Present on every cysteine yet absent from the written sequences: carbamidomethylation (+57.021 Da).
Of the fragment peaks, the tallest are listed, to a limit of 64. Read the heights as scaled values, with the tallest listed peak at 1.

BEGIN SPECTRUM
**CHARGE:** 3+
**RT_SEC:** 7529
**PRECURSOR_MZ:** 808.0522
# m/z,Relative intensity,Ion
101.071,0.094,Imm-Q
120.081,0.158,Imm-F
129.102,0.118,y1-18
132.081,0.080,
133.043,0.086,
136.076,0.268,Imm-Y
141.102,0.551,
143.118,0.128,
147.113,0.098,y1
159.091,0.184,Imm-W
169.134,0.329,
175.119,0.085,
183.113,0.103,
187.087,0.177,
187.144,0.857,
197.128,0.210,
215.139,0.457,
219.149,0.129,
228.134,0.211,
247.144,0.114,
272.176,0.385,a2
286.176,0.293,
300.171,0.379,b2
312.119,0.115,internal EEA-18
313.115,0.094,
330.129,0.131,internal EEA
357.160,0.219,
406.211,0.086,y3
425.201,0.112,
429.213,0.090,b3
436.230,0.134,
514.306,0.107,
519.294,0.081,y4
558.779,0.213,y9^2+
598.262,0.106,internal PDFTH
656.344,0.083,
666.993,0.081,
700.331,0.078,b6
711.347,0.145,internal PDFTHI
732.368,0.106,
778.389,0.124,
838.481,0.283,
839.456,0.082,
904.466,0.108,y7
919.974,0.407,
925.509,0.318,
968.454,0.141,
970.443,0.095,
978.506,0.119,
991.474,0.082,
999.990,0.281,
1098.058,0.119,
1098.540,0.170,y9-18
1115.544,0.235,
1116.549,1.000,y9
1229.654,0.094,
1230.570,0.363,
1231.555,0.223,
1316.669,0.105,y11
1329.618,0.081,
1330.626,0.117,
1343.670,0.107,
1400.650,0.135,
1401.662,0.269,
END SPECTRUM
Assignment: LWEEAAYDQSLPDFTHIQMK 0.99
Calculated monoisotopic mass: 2421.1311 Da; Share of listed intensity explained: 33%; Cleavages seen: 9 of 19; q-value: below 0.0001; Protein's organism: Mus musculus; Residues whose order the peaks leave open: L1-W2, E4-A6, Y7-Q9, S10-L11, P12-D13, F14-H16, Q18-M19

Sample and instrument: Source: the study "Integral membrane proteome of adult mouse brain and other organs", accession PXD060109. This sample is of Mus musculus origin. Conditions of this sample: genotype: wild type; material: kidney; extract: integral membrane fraction (carbonate-extracted); time: adult. Digestion of the proteins employed trypsin.